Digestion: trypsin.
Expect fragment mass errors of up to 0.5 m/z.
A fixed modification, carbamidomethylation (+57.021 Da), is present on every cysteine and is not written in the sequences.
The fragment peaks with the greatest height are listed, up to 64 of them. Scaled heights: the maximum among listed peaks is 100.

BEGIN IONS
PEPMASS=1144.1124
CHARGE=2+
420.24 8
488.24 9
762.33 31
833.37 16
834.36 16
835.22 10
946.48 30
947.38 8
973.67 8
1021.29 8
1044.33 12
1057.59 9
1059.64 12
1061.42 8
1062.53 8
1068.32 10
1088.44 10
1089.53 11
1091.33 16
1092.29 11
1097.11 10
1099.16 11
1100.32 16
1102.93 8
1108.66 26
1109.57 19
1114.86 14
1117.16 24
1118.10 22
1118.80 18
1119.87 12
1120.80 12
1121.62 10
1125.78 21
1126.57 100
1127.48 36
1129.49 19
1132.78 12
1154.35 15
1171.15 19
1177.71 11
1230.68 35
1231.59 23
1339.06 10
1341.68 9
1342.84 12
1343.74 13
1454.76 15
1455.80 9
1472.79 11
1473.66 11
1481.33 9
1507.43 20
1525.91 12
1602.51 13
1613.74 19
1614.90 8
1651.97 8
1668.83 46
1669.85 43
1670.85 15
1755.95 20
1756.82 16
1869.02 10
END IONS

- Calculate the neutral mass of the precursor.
  2286.210 Da, the result of (m/z minus 1.00728) times 2.

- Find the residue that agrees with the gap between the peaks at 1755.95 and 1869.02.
  Gap 113.07: leucine or isoleucine (L/I), residue mass 113.08.

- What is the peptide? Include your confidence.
  VTFALSPVELGNILAGDAVASDK
Confidence in the match: 99%

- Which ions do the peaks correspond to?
  - 420.24: y4
- 762.33: y8
- 833.37: y9 +A
- 946.48: y10 +L
- 1059.64: y11 +I
- 1230.68: y13 +GN
- 1343.74: y14 +L
- 1472.79: y15 +E
- 1668.83: y17 +PV
- 1755.95: y18 +S
- 1869.02: y19 +L
- 1044.33: y21++ +FA
- 1057.59: b10
- 1341.68: b13 +GNI
- 1525.91: b15 +LA
- 1454.76: b14 or y15-H2O
- 947.38: y10 iso1
- 1231.59: y13 iso1
- 1473.66: y15 iso1
- 1669.85: y17 iso1
- 1756.82: y18 iso1

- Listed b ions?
  b10, b13 and b15.

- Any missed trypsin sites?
  None present.

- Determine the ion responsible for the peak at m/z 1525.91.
  The peak at m/z 1525.91 comes from b15, that is, the first 15 residues (VTFALSPVELGNILA), charge 1+.